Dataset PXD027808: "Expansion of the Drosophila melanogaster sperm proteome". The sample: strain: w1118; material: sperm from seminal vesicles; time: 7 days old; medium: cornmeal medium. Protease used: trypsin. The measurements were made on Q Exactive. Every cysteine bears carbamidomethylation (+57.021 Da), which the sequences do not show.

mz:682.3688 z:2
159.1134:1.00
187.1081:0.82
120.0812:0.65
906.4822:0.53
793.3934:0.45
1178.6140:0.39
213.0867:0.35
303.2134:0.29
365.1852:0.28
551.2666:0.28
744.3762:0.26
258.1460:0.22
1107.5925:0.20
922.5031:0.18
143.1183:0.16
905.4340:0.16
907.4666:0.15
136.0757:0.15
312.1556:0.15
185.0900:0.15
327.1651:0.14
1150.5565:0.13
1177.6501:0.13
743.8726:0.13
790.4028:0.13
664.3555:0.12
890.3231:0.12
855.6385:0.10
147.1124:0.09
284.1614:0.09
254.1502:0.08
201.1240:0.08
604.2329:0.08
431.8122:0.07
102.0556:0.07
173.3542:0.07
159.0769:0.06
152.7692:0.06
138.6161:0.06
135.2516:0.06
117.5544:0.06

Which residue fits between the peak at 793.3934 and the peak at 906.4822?
Measured gap 113.0888 versus residue mass 113.0841: a match to leucine or isoleucine (L/I).

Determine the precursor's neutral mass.
M = (m/z − 1.00728) × 2 = 1362.723 Da.

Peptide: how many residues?
It contains 12 residues.

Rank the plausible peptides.
SVASILELWSMK
Match confidence: high
Next best: n/a

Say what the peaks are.
159.1134 is a2, 187.1081 is b2, 906.4822 is y7, 793.3934 is y6, 365.1852 is y3, 551.2666 is y4, 258.1460 is b3, 327.1651 is b4-H2O, 1177.6501 is y10, 664.3555 is y5, 147.1124 is y1, 201.1240 is internal SI, 102.0556 is Imm-E, 159.0769 is internal AS

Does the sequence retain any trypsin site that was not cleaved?
Missed sites: 0.